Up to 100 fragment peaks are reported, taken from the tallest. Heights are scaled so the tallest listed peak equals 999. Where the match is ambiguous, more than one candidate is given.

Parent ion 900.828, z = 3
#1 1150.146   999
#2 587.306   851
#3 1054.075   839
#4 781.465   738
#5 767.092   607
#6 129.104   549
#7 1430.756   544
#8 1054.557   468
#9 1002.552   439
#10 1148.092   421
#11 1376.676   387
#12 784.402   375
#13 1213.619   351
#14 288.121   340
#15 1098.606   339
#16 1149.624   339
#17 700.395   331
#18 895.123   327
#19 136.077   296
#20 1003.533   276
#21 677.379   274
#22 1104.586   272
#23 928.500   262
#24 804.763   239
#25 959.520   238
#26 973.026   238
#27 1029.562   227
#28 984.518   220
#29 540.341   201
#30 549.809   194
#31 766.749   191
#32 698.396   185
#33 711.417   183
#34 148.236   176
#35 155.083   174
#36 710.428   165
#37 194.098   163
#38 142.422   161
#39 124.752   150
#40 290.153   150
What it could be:
1) GIRVNAVAPGYILTDMTDILPDEVK (90%)
PTMs: none; Chemical formula: C120H198N30O38S; Cleavages seen: 8 of 24; From protein: 3-oxoacyl-[acyl-carrier-protein] reductase (DEACI_0864, A0A8S0Y015); Location: 177-201; Protein's organism: Acididesulfobacillus acetoxydans; Observed mass: 2699.462 Da
Assignments: y5 (587.306), b8 (781.465), y1-H2O (129.104), y12 (1376.676), b11 (1098.606), y6 (700.395), prec-NH3³⁺ (895.123), imm(Y) (136.077), y8 (928.500), y9 (1029.562), b11²⁺ (549.809), b7 (710.428)

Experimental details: Sample source (organism): Acididesulfobacillus acetoxydans. Recorded for this sample: strain: DSM 29876; material: cells; medium: anoxic basal medium with glycerol and yeast extract; time: mid-exponential phase; treatment: sulfate as electron acceptor (20 mM sulfate). The digestion used trypsin. Precursors were fragmented using HCD; instrument: Orbitrap Exploris 480.